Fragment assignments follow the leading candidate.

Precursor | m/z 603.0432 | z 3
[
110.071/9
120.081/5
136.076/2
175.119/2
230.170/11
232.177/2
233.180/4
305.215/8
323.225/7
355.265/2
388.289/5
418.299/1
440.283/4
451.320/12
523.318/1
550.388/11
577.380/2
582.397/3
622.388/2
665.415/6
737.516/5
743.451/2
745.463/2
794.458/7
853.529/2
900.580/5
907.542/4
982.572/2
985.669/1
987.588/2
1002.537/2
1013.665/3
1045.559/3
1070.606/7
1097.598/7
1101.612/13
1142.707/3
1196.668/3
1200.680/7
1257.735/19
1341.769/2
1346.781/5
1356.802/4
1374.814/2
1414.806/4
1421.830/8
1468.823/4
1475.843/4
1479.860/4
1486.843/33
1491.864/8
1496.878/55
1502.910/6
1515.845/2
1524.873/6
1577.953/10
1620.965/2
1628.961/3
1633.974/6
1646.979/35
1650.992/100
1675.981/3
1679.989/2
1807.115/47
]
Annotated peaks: 451.320 [y1 +K[TMTpro]]; 550.388 [y2 +V]; 665.415 [y3 +D]; 794.458 [y4 +E]; 907.542 [y5 +L]; 1070.606 [y6 +Y]; 737.516 [b1 +[TMTpro]-K[TMTpro]]; 900.580 [b2 +Y]; 1013.665 [b3 +L]; 1142.707 [b4 +E]; 1257.735 [b5 +D]; 1356.802 [b6 +V]; 985.669 [a3]; 1807.115 [precursor]; 136.076 [imm Y]; 305.215 [tag ion]
Matches:
1. [TMTpro]-K[TMTpro]YLEDVK[TMTpro] [99%]
Molecular formula: C65[13C]21H142N12[15N]6O22 | Calculated monoisotopic mass: 1806.1073 Da | Error: +0.3 ppm | Intensity explained: 26% | Bond coverage: 6 of 6 | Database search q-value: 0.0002 | From protein: Hamartin (Tsc1, Q9Z136) | Species: Rattus norvegicus | Neutral mass: 1806.108 Da

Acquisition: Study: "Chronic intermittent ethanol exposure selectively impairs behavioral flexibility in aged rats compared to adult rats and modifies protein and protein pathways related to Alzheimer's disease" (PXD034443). Sample from Rattus norvegicus. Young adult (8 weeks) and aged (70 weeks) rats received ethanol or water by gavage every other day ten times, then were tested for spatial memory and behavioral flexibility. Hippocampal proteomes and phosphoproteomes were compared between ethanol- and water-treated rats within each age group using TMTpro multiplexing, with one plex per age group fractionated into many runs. Peptides were generated by digestion with trypsin. Tandem mass spectra were obtained on Q Exactive HF.